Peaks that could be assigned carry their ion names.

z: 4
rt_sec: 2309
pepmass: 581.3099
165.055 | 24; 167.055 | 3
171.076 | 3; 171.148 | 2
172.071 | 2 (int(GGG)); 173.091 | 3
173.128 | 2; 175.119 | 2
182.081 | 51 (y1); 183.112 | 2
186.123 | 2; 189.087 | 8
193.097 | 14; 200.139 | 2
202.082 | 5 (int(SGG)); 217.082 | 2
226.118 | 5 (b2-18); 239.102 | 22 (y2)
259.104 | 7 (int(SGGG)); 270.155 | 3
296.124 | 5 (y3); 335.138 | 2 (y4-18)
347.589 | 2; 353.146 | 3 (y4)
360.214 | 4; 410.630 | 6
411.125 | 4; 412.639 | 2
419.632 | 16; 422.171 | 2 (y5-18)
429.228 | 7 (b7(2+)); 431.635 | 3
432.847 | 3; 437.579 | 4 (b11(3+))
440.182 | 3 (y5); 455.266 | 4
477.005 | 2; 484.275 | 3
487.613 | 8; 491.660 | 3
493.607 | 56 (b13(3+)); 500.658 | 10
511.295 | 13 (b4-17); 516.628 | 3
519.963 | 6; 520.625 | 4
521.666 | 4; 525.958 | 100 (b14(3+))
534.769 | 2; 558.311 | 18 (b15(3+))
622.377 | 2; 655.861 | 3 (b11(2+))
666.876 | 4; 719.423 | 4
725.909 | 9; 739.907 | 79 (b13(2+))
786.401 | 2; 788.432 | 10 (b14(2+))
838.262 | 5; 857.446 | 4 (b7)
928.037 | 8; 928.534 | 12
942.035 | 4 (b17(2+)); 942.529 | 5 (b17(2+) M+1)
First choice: DKKREEAPSLRPAPPPISGGGY [confident, 99%]
Explained intensity: 66%
Cleavages seen: 10 of 21
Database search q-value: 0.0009
Protein's organism: Homo sapiens
Precursor neutral mass: 2321.210 Da
Order not shown by the fragments: D1-A7, P8-R11, P12-A13, P16-I17

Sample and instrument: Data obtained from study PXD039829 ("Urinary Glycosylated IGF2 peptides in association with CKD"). Source organism: Homo sapiens. Conditions of this sample: material: urine; method: CE-MS/MS, Orbitrap Velos, positive mode, HCD. The peptides were not produced by a protease digestion step.